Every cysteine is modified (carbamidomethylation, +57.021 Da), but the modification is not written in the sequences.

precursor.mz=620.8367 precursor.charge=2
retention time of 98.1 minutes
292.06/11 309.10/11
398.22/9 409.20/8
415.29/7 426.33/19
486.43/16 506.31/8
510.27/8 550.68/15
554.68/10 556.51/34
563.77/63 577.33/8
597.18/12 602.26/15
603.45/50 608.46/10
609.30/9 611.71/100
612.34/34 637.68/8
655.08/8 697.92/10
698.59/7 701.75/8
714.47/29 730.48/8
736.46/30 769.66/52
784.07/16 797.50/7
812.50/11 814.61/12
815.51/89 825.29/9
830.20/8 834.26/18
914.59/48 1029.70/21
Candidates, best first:
1. NPDVTVEAFLK[+8.0142] | 99%
Modifications: a heavy SILAC label on K11
Chemical formula: C50[13C]6H89N11[15N]2O18
Mass error: -0.2 ppm
Backbone bonds with an ion: 7 of 10
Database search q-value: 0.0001
Source protein: Elongation factor Ts (tsf, A6QGF7)
Organism: Staphylococcus aureus
Residues the ladder does not order: V6-E7, F9-K11
Peaks accounted for:
292.06/11(?) 309.10/11(b3-H2O)
398.22/9(a4) 409.20/8(b4-NH3)
415.29/7(y3) 426.33/19(b4)
486.43/16(y4) 506.31/8(y9-H2O++)
510.27/8(b5-NH3) 550.68/15(?)
554.68/10(?) 556.51/34(?)
563.77/63(y10++) 577.33/8(?)
597.18/12(?) 602.26/15(?)
603.45/50(?) 608.46/10(b6-H2O)
609.30/9(?) 611.71/100(p-H2O++)
612.34/34(?) 637.68/8(?)
655.08/8(?) 697.92/10(?)
698.59/7(?) 701.75/8(?)
714.47/29(y6) 730.48/8(?)
736.46/30(?) 769.66/52(?)
784.07/16(?) 797.50/7(y7-H2O)
812.50/11(?) 814.61/12(?)
815.51/89(y7) 825.29/9(?)
830.20/8(?) 834.26/18(?)
914.59/48(y8) 1029.70/21(y9)

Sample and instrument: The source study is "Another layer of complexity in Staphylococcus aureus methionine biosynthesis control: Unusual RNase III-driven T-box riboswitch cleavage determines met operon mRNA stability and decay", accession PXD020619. In terms of species, the sample is from Staphylococcus aureus subsp. aureus str. Newman. Digestion of the proteins employed trypsin. Ion dissociation was performed by CID. Fragment masses are of low resolution, good to about 0.5 m/z.